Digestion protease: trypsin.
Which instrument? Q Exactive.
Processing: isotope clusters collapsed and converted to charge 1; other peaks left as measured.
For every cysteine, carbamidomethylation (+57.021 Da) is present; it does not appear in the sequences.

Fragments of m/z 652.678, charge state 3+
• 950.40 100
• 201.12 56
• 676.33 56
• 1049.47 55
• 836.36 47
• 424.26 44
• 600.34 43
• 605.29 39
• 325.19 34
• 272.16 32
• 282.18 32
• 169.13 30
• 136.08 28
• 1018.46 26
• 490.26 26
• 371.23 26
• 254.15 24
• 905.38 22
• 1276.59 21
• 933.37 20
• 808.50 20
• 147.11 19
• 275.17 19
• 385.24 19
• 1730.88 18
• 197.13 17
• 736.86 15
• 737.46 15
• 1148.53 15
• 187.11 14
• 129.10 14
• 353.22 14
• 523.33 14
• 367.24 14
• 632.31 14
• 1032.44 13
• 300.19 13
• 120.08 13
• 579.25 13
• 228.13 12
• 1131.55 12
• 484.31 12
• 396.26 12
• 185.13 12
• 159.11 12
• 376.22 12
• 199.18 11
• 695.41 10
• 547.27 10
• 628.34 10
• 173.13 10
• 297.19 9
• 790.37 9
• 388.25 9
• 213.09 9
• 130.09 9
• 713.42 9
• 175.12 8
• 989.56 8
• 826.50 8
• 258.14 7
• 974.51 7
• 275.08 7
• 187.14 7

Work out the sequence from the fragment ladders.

With a charge of 3+, the precursor at m/z 652.678 amounts to 1955.012 Da as a neutral molecule.

y series, reading in from the C-terminus, initial value water plus a proton (19.018):
y1 147.11: +128.09 = K
y ion 275.17: +128.06 = a mass that would fit Q, or A + G
y ion 376.22: +101.05 = T
y ion 490.26: +114.04 = N
y ion 605.29: +115.03 = D
y ion 676.33: +71.04 = A
y ion 836.36: +160.03 = C(+57.02)
y ion 950.40: +114.04 = N
y ion 1049.47: +99.07 = V
y ion 1276.59: +227.12 = a mass that would fit A + R, or L/I + N, or Q + V
The whole peptide (MH+) lies 679.43 above the last y ion, matching a gap, not read here

b ladder, read from the N-terminal end, beginning with a proton (1.007):
b2 187.11: +186.10 = a mass that would fit S + V
b3 300.19: +113.08 = L/I
b4 371.23: +71.04 = A
b5 484.31: +113.08 = L/I
b ion 737.46: +253.15 = a mass that would fit P + R
b ion 808.50: +71.04 = A

Between the cleavages of b 484.31 and y 1276.59, by the precursor mass: 196.13 = a mass that would fit P + V
Between the cleavages of b 737.46 and y 1276.59, by the precursor mass: 57.02 = G
Between the cleavages of b 808.50 and y 1049.47, by the precursor mass: 99.06 = V

Combined: <gap 186.10>LAL<gap 196.13>GAVVNCADNT<gap 128.06>K. These steps give only the mass of each gap. Any L could be I.

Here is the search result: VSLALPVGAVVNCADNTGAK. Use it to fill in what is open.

VS weighs 186.100, for the gap of 186.10.
PV weighs 196.121, for the gap of 196.13.
GA weighs 128.059, for the gap of 128.06.
Its calculated mass is 1955.015 Da, and the precursor gives 1955.012.

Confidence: 0.99
Annotation:
y9: 950.40
y2-NH3: 201.12
y7: 676.33
y10: 1049.47
y8: 836.36
internal PVGAV: 424.26
y6: 605.29
internal PVGA: 325.19
internal SLA: 272.16
b3-H2O: 282.18
internal PV-CO: 169.13
y5: 490.26
b4: 371.23
internal PVG: 254.15
y13: 1276.59
y9-NH3: 933.37
b9: 808.50
y1: 147.11
y3: 275.17
internal SLAL: 385.24
internal PV: 197.13
y15^2: 736.86
b8: 737.46
b2: 187.11
y1-H2O: 129.10
b4-H2O: 353.22
internal PVGAVV: 523.33
internal LPVG: 367.24
y10-NH3: 1032.44
b3: 300.19
internal VGA: 228.13
b5: 484.31
internal LA: 185.13
a2: 159.11
y4: 376.22
y1-NH3: 130.09
y3-NH3: 258.14
internal NC: 275.08